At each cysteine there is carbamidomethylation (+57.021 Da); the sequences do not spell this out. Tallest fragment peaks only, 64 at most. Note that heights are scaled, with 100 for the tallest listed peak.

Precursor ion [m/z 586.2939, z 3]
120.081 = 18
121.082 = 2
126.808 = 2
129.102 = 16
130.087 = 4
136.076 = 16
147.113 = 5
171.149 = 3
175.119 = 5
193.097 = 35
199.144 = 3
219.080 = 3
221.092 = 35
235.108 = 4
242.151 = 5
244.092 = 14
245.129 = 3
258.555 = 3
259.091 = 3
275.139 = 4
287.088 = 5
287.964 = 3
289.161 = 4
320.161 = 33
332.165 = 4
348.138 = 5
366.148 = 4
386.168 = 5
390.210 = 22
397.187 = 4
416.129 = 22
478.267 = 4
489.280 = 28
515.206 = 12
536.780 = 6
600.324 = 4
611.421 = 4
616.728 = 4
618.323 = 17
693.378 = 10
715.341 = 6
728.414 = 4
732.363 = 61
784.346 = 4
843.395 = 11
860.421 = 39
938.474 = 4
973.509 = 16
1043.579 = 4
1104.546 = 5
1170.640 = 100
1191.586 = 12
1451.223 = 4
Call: GYVVFSMLQNEVTNR (very strong)
PTMs: none | Chemical formula: C77H121N21O24S | Monoisotopic mass: 1755.8614 Da | Matched intensity: 63% | Bond coverage: 12 of 14 | Order not shown by the fragments: G1-Y2, V4-F5
Fragment ions: 120.081 is imm. F, 121.082 is imm. F M+1, 136.076 is imm. Y, 171.149 is int VV-CO, 175.119 is y1, 193.097 is a2, 199.144 is int VV, 219.080 is int SM, 221.092 is b2, 235.108 is int FS, 242.151 is int LQ, 244.092 is int NE, 289.161 is y2, 320.161 is b3, 332.165 is int SML, 348.138 is int FSM-H2O, 366.148 is int FSM, 390.210 is y3, 489.280 is y4, 618.323 is y5, 715.341 is y6-NH3, 732.363 is y6, 843.395 is y7-NH3, 860.421 is y7, 973.509 is y8, 1104.546 is y9, 1191.586 is y10

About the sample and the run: Organisms in this study: Spodoptera frugiperda and Trichoplusia ni. Experimental condition: strain: High Five; material: cells; extract: tryptic peptides, high pH reversed-phase prefractionated; method: MaxQuant Andromeda peak list, HCD FTMS. Protease for the digest: trypsin. Charge deconvolution was applied to those fragments whose charge was readable.